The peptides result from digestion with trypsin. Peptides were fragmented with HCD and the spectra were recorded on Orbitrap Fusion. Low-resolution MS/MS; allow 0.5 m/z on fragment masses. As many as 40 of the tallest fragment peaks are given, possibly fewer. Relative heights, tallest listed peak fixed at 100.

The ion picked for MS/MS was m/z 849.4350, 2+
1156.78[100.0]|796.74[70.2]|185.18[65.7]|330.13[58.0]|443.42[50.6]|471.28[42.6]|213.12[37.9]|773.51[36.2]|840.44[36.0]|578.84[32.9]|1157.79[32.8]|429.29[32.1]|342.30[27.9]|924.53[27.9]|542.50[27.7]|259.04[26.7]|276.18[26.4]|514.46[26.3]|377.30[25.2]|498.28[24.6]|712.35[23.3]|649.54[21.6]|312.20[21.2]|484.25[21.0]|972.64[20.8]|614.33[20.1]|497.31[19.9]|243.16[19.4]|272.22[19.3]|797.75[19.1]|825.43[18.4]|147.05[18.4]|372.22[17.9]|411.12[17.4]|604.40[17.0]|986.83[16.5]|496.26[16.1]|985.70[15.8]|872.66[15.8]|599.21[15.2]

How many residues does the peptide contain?
15 residues.

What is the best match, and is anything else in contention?
- VIEEAPSPLLDEETR | confident, 99%

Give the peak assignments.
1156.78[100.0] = y10|796.74[70.2] = unassigned|185.18[65.7] = a2|330.13[58.0] = unassigned|443.42[50.6] = a4|471.28[42.6] = b4|213.12[37.9] = b2|773.51[36.2] = unassigned|840.44[36.0] = p-H2O++|578.84[32.9] = y10++|1157.79[32.8] = y10 M+1|429.29[32.1] = unassigned|342.30[27.9] = b3|924.53[27.9] = unassigned|542.50[27.7] = b5|259.04[26.7] = unassigned|276.18[26.4] = y2|514.46[26.3] = a5|377.30[25.2] = unassigned|498.28[24.6] = unassigned|712.35[23.3] = unassigned|649.54[21.6] = y5|312.20[21.2] = unassigned|484.25[21.0] = unassigned|972.64[20.8] = y8|614.33[20.1] = y11++|497.31[19.9] = unassigned|243.16[19.4] = unassigned|272.22[19.3] = unassigned|797.75[19.1] = unassigned|825.43[18.4] = unassigned|147.05[18.4] = unassigned|372.22[17.9] = unassigned|411.12[17.4] = unassigned|604.40[17.0] = unassigned|986.83[16.5] = unassigned|496.26[16.1] = unassigned|985.70[15.8] = unassigned|872.66[15.8] = unassigned|599.21[15.2] = unassigned

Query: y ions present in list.
y2, y5, y8, y10 and y11.

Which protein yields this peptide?
propionyl-CoA carboxylase (KEC54_16665, A0AAX3W9I0), residues 238 to 252; the same sequence is also encoded elsewhere (other genes: 1).

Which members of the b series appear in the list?
b2, b3, b4 and b5.